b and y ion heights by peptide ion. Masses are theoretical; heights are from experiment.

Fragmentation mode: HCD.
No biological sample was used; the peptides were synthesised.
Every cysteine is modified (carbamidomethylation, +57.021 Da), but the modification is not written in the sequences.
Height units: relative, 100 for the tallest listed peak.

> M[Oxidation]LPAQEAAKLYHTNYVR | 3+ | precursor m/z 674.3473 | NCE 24
175.119 (2) [y1+]
261.127 (18) [b2+]
358.180 (1) [b3+]
395.204 (1) [y6++]
429.217 (1) [b4+]
533.277 (1) [y8++]
597.325 (1) [y9++]
632.844 (1) [y10++]
652.341 (4) [y5+]
732.883 (4) [y12++]
789.400 (3) [y6+]
796.913 (3) [y13++]
832.431 (4) [y14++]
880.958 (100) [y15++]
952.464 (2) [y7+]
1065.548 (1) [y8+]

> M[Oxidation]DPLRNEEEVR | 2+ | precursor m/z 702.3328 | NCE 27
175.119 (6) [y1+]
263.070 (1) [b2+]
274.187 (14) [y2+]
403.230 (2) [y3+]
466.233 (1) [y7++]
532.273 (2) [y4+]
565.743 (1) [b9++]
571.302 (100) [y9++]
661.315 (1) [y5+]
775.358 (2) [y6+]
872.393 (1) [b7+]
1001.436 (2) [b8+]
1130.478 (9) [b9+]
1229.547 (2) [b10+]

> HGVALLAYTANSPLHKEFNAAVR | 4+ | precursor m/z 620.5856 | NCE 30
175.119 (15) [y1+]
195.088 (3) [b2+]
294.156 (5) [b3+]
296.184 (12) [b6++]
331.703 (22) [b7++]
345.224 (2) [y3+]
365.193 (15) [b4+]
413.235 (5) [b8++]
416.262 (3) [y4+]
427.907 (3) [y11+++]
463.758 (14) [b9++]
467.759 (4) [y8++]
478.277 (68) [b5+]
518.611 (4) [y14+++]
530.305 (6) [y5+]
536.288 (17) [y9++]
552.294 (17) [y15+++]
556.298 (3) [b11++]
591.361 (75) [b6+]
606.648 (8) [y16+++]
630.327 (3) [y17+++]
641.357 (50) [y11++]
662.398 (100) [b7+]
677.373 (10) [y6+]
684.873 (30) [y12++]
712.373 (3) [b20+++]
741.894 (60) [y13++]
777.413 (85) [y14++]
806.416 (17) [y7+]
825.462 (19) [b8+]
827.937 (97) [y15++]
909.468 (40) [y16++]
934.510 (10) [y8+]
944.987 (16) [y17++]
1071.569 (5) [y9+]
1281.706 (4) [y11+]

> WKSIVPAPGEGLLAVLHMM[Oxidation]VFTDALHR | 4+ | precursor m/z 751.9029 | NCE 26
175.119 (7) [y1+]
315.182 (5) [b2+]
356.213 (5) [b6++]
391.732 (3) [b7++]
402.214 (1) [b3+]
425.262 (2) [y3+]
430.225 (2) [y7++]
496.299 (5) [y4+]
515.298 (3) [b4+]
561.801 (4) [b11++]
590.644 (3) [y15+++]
611.326 (4) [y5+]
614.366 (23) [b5+]
618.343 (7) [b12++]
628.339 (2) [y16+++]
674.885 (3) [b13++]
687.326 (12) [y11++]
690.361 (3) [y18+++]
712.374 (8) [y6+]
741.719 (100) [y20+++]
743.868 (11) [y12++]
782.456 (35) [b7+]
793.403 (13) [y13++]
797.749 (17) [y22+++]
798.762 (3) [b22+++]
828.921 (37) [y14++]
830.771 (5) [y23+++]
859.442 (8) [y7+]
885.463 (37) [y15++]
898.478 (3) [b25+++]
936.530 (4) [b9+]
942.005 (7) [y16++]
958.510 (3) [y8+]
970.516 (26) [y17++]
1035.037 (5) [y18++]
1063.548 (11) [y19++]
1065.573 (3) [b10+]
1105.546 (2) [y9+]
1112.074 (11) [y20++]
1122.594 (5) [b11+]
1235.678 (3) [b12+]

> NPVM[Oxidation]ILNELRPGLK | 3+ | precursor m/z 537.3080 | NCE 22
147.113 (4) [y1+]
212.103 (14) [b2+]
311.171 (17) [b3+]
342.232 (13) [y6++]
406.753 (1) [y7++]
414.271 (5) [y4+]
458.207 (5) [b4+]
463.775 (9) [y8++]
520.317 (39) [y9++]
570.372 (1) [y5+]
571.291 (4) [b5+]
576.859 (28) [y10++]
598.826 (6) [b10++]
650.376 (100) [y11++]
683.456 (1) [y6+]
684.375 (2) [b6+]
699.911 (49) [y12++]
732.406 (7) [b13++]
748.437 (13) [y13++]
798.418 (1) [b7+]
812.499 (1) [y7+]
926.542 (2) [y8+]
927.460 (4) [b8+]
1039.626 (1) [y9+]
1196.646 (1) [b10+]

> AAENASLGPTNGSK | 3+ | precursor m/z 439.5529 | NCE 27
143.081 (84) [b2+]
147.113 (60) [y1+]
302.158 (100) [y6++]
405.209 (54) [y4+]
457.204 (67) [b5+]
544.236 (54) [b6+]
603.310 (52) [y6+]
660.331 (83) [y7+]
811.394 (47) [b9+]

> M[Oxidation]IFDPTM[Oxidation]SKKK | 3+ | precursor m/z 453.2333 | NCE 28
147.113 (16) [y1+]
261.127 (11) [b2+]
275.208 (6) [y2+]
369.713 (3) [y6++]
403.303 (2) [y3+]
408.195 (4) [b3+]
418.239 (100) [y7++]
475.752 (24) [y8++]
490.335 (9) [y4+]
523.222 (7) [b4+]
549.287 (43) [y9++]
605.829 (6) [y10++]
637.370 (10) [y5+]
738.418 (6) [y6+]
835.471 (19) [y7+]
950.498 (4) [y8+]

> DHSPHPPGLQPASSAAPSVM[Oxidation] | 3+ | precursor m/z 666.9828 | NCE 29
166.053 (100) [y1+]
253.093 (16) [b2+]
265.122 (36) [y2+]
340.125 (7) [b3+]
352.154 (6) [y3+]
413.186 (2) [b8++]
449.206 (88) [y4+]
520.244 (7) [y5+]
533.757 (18) [b10++]
574.237 (11) [b5+]
582.283 (4) [b11++]
617.802 (13) [b12++]
704.834 (6) [b14++]
740.352 (37) [b15++]
765.345 (8) [y8+]
775.871 (95) [b16++]
824.397 (3) [b17++]
867.913 (9) [b18++]
917.448 (8) [b19++]
938.448 (4) [b9+]
1066.506 (16) [b10+]

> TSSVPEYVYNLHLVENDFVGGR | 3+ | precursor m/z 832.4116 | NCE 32
175.119 (10) [y1+]
189.087 (29) [b2+]
232.140 (3) [y2+]
276.119 (26) [b3+]
289.162 (15) [y3+]
375.187 (2) [b4+]
388.230 (9) [y4+]
535.299 (41) [y5+]
621.815 (10) [y11++]
650.326 (4) [y6+]
678.357 (3) [y12++]
735.378 (8) [y13++]
764.369 (19) [y7+]
816.910 (19) [y14++]
866.433 (17) [b15++]
866.444 (17) [y15++]
893.411 (41) [y8+]
947.976 (30) [y16++]
992.480 (56) [y9+]
1012.497 (10) [y17++]
1061.024 (100) [y18++]
1105.564 (52) [y10+]
1242.623 (56) [y11+]
1355.707 (13) [y12+]
1469.750 (21) [y13+]
1632.813 (17) [y14+]

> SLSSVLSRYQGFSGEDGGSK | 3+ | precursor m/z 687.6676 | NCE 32
147.113 (17) [y1+]
201.123 (63) [b2+]
234.145 (6) [y2+]
288.155 (7) [b3+]
291.166 (5) [y3+]
348.188 (44) [y4+]
463.215 (19) [y5+]
649.279 (8) [y7+]
694.315 (16) [y13++]
736.311 (20) [y8+]
737.831 (39) [y14++]
794.374 (80) [y15++]
843.908 (28) [y16++]
887.424 (32) [y17++]
930.940 (100) [y18++]
940.401 (17) [y10+]

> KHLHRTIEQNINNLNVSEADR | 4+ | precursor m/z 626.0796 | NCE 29
175.119 (23) [y1+]
266.161 (3) [b2+]
289.132 (2) [y5++]
290.146 (3) [y2+]
338.667 (2) [y6++]
361.183 (16) [y3+]
381.884 (2) [b9+++]
395.688 (2) [y7++]
419.899 (5) [b10+++]
490.226 (27) [y4+]
495.608 (6) [b12+++]
508.293 (2) [b8++]
533.622 (29) [b13+++]
571.317 (10) [b14+++]
572.323 (11) [b9++]
577.258 (100) [y5+]
609.331 (4) [b15+++]
629.344 (55) [b10++]
642.354 (8) [b16+++]
676.326 (39) [y6+]
685.886 (33) [b11++]
742.908 (43) [b12++]
790.369 (68) [y7+]
799.929 (86) [b13++]
856.471 (23) [b14++]
903.453 (6) [y8+]
913.493 (27) [b15++]

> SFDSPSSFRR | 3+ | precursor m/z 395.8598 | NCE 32
175.119 (17) [y1+]
235.108 (8) [b2+]
239.648 (1) [y3++]
283.164 (2) [y4++]
326.680 (3) [y5++]
331.220 (1) [y2+]
350.135 (2) [b3+]
375.206 (40) [y6++]
418.722 (100) [y7++]
476.236 (53) [y8++]
478.288 (1) [y3+]
549.770 (6) [y9++]
565.320 (2) [y4+]
652.353 (4) [y5+]
749.405 (3) [y6+]
836.437 (1) [y7+]

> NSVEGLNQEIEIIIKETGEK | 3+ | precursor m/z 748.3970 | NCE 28
147.113 (9) [y1+]
202.082 (29) [b2+]
276.155 (6) [y2+]
301.151 (30) [b3+]
333.177 (2) [y3+]
430.193 (9) [b4+]
434.225 (6) [y4+]
459.269 (2) [y8++]
563.267 (6) [y5+]
600.299 (1) [b6+]
691.362 (12) [y6+]
701.395 (6) [y12++]
765.425 (11) [y13++]
804.446 (11) [y7+]
822.446 (41) [y14++]
878.988 (10) [y15++]
907.499 (78) [y16++]
917.530 (11) [y8+]
972.020 (100) [y17++]
984.518 (6) [b18++]
1021.554 (37) [y18++]
1030.614 (6) [y9+]
1065.070 (4) [y19++]
1159.657 (11) [y10+]
1272.741 (6) [y11+]
1401.784 (2) [y12+]

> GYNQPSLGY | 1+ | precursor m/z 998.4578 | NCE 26
182.081 (1) [y1+]
221.092 (3) [b2+]
239.103 (1) [y2+]
335.135 (6) [b3+]
439.219 (2) [y4+]
463.194 (11) [b4+]
536.271 (100) [y5+]
560.246 (4) [b5+]
647.278 (4) [b6+]
664.330 (6) [y6+]
760.362 (25) [b7+]
778.373 (3) [y7+]
817.384 (8) [b8+]